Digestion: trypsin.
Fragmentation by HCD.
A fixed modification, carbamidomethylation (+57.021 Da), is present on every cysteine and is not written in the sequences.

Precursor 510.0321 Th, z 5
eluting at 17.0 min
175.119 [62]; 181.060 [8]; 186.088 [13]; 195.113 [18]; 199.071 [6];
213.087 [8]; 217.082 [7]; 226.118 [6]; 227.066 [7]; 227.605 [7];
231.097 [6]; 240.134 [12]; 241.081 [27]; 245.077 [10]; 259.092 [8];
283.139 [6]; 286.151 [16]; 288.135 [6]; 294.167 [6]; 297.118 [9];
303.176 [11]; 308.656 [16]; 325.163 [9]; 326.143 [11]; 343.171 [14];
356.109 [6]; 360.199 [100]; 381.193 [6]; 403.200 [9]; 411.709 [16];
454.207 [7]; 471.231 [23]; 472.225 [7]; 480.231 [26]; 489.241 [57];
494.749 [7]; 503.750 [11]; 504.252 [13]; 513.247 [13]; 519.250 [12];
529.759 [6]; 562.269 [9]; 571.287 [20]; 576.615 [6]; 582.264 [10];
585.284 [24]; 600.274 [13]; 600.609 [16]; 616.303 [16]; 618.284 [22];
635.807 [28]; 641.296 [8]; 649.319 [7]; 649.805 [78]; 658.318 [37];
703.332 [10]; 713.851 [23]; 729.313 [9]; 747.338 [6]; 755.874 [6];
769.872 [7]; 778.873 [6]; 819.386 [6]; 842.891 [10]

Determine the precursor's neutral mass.
2545.124 Da [(m/z − 1.00728) × 5].

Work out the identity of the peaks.
175.119 = y1 +R, 303.176 = y2 +Q, 360.199 = y3 +G, 489.241 = y4 +E, 618.284 = y5 +E, 294.167 = b2 +RH, 480.231 = b4 +GE, 411.709 = b6++ +WR, 503.750 = b8++ +PS, 585.284 = b9++ +Y, 649.805 = b10++ +E, 713.851 = b11++ +K, 519.250 = b12+++ +E, 842.891 = b13++ +E, 562.269 = b13+++, 600.609 = b14+++ +D, 286.151 = y2-NH3, 343.171 = y3-NH3, 471.231 = y4-H2O, 600.274 = y5-H2O, 729.313 = y6-H2O, 403.200 = b6-NH3++, 494.749 = b8-H2O++, 641.296 = b10-NH3++, 186.088 = int. GQ, 217.082 = int. ED-CO, 227.066 = int. ED-H2O, 231.097 = int. EE-CO, 241.081 = int. EE-H2O, 245.077 = int. ED, 259.092 = int. EE, 504.252 = b8++ 13C

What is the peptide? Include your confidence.
1) RHGEWRPSYEKEEDEEEGQR	very strong, 99%

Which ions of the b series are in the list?
b2, b4, b6, b8, b9, b10, b11, b12, b13 and b14.

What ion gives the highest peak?
m/z 360.199, ion y3, the last 3 residues (GQR), charge 1+.

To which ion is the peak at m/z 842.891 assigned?
Ion b13++ is the peak at m/z 842.891: the first 13 residues (RHGEWRPSYEKEE), charge 2+.

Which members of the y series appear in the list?
y1, y2, y3, y4 and y5.